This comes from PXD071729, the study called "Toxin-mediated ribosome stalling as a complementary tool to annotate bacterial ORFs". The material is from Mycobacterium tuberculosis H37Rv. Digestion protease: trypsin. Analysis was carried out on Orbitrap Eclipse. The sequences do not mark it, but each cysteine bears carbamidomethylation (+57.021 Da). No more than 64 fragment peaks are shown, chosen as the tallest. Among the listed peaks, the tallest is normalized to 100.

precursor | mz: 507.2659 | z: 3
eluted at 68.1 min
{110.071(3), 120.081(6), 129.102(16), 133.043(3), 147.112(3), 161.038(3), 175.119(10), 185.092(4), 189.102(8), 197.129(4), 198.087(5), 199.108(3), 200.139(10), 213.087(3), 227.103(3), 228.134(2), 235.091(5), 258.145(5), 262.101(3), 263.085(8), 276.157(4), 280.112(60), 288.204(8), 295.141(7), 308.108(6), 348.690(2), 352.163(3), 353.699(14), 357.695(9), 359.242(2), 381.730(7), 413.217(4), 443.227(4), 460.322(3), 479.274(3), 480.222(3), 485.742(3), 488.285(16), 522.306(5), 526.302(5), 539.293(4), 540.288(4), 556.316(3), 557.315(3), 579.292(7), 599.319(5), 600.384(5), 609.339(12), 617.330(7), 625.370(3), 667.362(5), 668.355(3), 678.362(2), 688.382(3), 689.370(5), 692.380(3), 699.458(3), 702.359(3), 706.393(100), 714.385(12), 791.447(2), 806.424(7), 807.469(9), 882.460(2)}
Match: NIVHDINPEAEIR
Confidence: 0.99
Calculated monoisotopic mass: 1518.7791 Da; Share of listed intensity explained: 23%; Bond coverage: 8 of 12; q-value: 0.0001; Species: Mycobacterium tuberculosis; Stretches of unproven order: N1-I2, V3-D5, A10-E11
Explained peaks: y1 (175.119), y2 (288.204), y4 (488.285), y5 (617.330), y6 (714.385), y6++ (357.695), b2 (228.134), b5 (579.292), b6 (692.380), b7 (806.424), y5-H2O (599.319), y6-H2O++ (348.690), b8-H2O++ (443.227), a2 (200.139), internal VHD (352.163), internal HDIN (480.222), immonium H (110.071)